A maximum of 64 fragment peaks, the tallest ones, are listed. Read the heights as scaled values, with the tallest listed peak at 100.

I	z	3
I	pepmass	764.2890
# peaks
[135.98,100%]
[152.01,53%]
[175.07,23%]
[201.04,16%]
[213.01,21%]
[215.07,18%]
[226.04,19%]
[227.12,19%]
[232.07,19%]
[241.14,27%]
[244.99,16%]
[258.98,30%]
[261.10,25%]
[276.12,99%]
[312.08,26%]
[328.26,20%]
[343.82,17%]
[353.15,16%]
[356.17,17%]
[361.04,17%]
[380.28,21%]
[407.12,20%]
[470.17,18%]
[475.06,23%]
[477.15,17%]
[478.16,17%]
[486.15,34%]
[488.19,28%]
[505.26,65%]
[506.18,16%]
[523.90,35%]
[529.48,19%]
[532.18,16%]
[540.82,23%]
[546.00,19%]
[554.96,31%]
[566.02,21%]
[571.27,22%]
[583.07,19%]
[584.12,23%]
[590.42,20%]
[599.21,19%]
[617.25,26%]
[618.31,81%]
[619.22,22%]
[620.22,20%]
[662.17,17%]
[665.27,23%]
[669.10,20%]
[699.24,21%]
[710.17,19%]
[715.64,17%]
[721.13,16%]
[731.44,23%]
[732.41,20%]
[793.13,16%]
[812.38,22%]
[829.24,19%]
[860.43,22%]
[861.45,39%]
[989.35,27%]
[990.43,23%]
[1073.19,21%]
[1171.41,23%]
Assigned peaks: 175.07 = y1 | 244.99 = b2 | 276.12 = y2 | 486.15 = b5-H3PO4 | 488.19 = y4-NH3 | 505.26 = y4 | 506.18 = y4 13C | 584.12 = b5 | 599.21 = b6-H3PO4 | 618.31 = y5 | 619.22 = y5 13C | 731.44 = y6 | 812.38 = b7 | 829.24 = b8-H3PO4 | 860.43 = y7 | 989.35 = y8 | 1171.41 = b10
Proposed sequence: DEGS[Phospho]DIDDEDMEELLNDTR
Confidence: confident
Could also be: none
PTMs: phosphorylation on S4
Precursor mass error: -0.7 ppm
Intensity explained: 34%
Bond coverage: 11 of 18
Protein: ATP-dependent RNA helicase DDX55 (Ddx55, Q6ZPL9)
Position in protein: 541-559
Species: Mus musculus
Order not fixed by the main ion series: D1-E2, G3-D5, I6-D7, D8-D10, N16-D17

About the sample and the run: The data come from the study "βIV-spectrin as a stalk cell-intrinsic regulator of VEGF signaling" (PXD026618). Source species: Mus musculus. Recorded for this sample: material: endothelial cells; extract: phosphopeptide enrichment, TiO2. Acquired on Orbitrap Fusion Lumos. Expect fragment mass errors of up to 0.5 m/z.